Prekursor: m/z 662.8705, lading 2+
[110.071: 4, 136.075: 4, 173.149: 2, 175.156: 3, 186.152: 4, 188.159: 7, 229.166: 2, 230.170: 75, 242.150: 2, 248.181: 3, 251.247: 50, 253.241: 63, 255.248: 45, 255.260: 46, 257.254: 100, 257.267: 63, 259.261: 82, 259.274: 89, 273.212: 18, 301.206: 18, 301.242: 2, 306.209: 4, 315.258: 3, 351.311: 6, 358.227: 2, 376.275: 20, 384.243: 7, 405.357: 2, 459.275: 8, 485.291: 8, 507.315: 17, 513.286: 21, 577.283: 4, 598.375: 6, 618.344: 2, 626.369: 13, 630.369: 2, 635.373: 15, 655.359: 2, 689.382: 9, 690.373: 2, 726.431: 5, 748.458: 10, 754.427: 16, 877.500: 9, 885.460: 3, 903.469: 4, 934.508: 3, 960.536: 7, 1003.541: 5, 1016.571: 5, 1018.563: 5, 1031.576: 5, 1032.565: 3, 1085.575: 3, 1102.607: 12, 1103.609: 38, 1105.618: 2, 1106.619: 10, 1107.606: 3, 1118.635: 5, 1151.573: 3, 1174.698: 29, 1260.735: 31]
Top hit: [TMT6plex]-AM[Oxidation]ELQMK[TMT6plex], probable
Modified residues: a TMT 6/10/11-plex tag on the N-terminus, oxidation on M2 and a TMT 6/10/11-plex tag on K7; Formula: C51[13C]8H103N11[15N]2O16S2; Theoretical neutral mass: 1323.7296 Da; Error: -2.4 ppm; Intensity explained: 24%; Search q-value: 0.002; From protein: VWFD domain-containing protein (MGAL_10B075027, A0A8B6DL53); Protein's organism: Mytilus galloprovincialis
Peak annotations: intact tag at 230.17, a(1) at 273.21, b(1) at 301.21, y(1) at 376.28, b(2)-CH4SO at 384.24, y(2) at 507.32, b(3)-CH4SO at 513.29, b(3) at 577.28, y(3)-NH3 at 618.34, b(4)-CH4SO at 626.37, y(3) at 635.37, b(4) at 690.37, y(4) at 748.46, b(5)-CH4SO at 754.43, y(5) at 877.50, y(6)-CH4SO at 960.54

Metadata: Origin (species): Mytilus galloprovincialis. Experimental condition: material: oocytes; multiplexed conditions: seawater control, DMSO 1.5 M, ethylene glycol 1.5 M, each cryoprotectant with flash freezing or monitored slow freezing; fraction: 5. Proteins were digested with trypsin. Acquisition instrument: LTQ Orbitrap Elite.